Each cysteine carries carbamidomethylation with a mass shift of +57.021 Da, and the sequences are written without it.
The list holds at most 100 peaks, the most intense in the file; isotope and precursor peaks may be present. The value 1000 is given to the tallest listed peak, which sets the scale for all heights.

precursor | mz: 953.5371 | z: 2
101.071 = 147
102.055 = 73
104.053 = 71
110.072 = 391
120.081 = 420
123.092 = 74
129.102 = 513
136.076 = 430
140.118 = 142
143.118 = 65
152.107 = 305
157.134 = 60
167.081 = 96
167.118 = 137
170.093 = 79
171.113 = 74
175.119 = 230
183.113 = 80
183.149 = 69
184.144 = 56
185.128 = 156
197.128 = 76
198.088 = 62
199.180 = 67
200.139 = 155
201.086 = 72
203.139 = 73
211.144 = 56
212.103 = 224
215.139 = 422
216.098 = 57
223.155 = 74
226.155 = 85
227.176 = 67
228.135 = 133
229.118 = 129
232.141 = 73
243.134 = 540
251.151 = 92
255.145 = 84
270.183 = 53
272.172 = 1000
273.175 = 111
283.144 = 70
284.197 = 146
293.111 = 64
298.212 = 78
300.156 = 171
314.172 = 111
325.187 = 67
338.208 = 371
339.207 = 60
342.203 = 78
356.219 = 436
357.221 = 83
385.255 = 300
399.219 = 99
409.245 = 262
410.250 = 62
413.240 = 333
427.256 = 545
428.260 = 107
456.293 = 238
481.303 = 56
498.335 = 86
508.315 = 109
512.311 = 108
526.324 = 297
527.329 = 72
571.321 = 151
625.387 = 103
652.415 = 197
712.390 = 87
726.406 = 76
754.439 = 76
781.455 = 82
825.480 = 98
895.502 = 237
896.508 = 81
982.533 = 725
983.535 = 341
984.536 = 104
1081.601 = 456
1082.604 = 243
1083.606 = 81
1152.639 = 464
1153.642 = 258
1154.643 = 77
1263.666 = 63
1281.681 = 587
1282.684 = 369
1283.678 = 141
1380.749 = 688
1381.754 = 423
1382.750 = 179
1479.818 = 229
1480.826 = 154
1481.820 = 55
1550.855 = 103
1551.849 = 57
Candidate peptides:
1. EILAVVEAVSNEK[Crotonyl]ALPR: 99%
Mods: crotonylation on K13 | Formula: C85H144N22O27 | Mass error: +1.3 ppm | Cleavages seen: 15 of 16 | Observed mass: 1905.060 Da | Order not fixed by the main ion series: E1-I2
Labelled peaks: [(102.055, "a1"), (143.118, "int. AV-CO"), (157.134, "int. LA-CO"), (171.113, "int. AV"), (175.119, "y1"), (183.149, "int. LP-CO"), (185.128, "int. LA"), (199.180, "int. IL-CO"), (201.086, "int. EA"), (211.144, "int. LP"), (215.139, "a2"), (227.176, "int. IL"), (229.118, "int. VE"), (243.134, "b2"), (255.145, "y2-NH3"), (270.183, "int. AVV"), (272.172, "y2"), (273.175, "y2 iso1"), (284.197, "int. LAV"), (298.212, "int. ILA"), (300.156, "int. VEA"), (338.208, "b3-H2O"), (339.207, "b3-H2O iso1"), (356.219, "b3"), (357.221, "b3 iso1"), (385.255, "y3"), (409.245, "b4-H2O"), (410.250, "b4-H2O iso1"), (427.256, "b4"), (428.260, "b4 iso1"), (456.293, "y4"), (508.315, "b5-H2O"), (526.324, "b5"), (527.329, "b5 iso1"), (625.387, "b6"), (652.415, "y5"), (754.439, "b7"), (781.455, "y6"), (825.480, "b8"), (895.502, "y7"), (896.508, "y7 iso1"), (982.533, "y8"), (983.535, "y8 iso1"), (984.536, "y8 iso2"), (1081.601, "y9"), (1082.604, "y9 iso1"), (1083.606, "y9 iso2"), (1152.639, "y10"), (1153.642, "y10 iso1"), (1154.643, "y10 iso2"), (1263.666, "y11-H2O"), (1281.681, "y11"), (1282.684, "y11 iso1"), (1283.678, "y11 iso2"), (1380.749, "y12"), (1381.754, "y12 iso1"), (1382.750, "y12 iso2"), (1479.818, "y13"), (1480.826, "y13 iso1"), (1481.820, "y13 iso2"), (1550.855, "y14"), (1551.849, "y14 iso1")]

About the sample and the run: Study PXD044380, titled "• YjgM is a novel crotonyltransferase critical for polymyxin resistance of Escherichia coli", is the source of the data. The sample comes from Escherichia coli. Recorded for this sample: material: whole-cell protein; genotype: wild type; extract: crotonyl-lysine peptide enrichment. Digestion: trypsin. How were the spectra acquired? On Q Exactive, using HCD.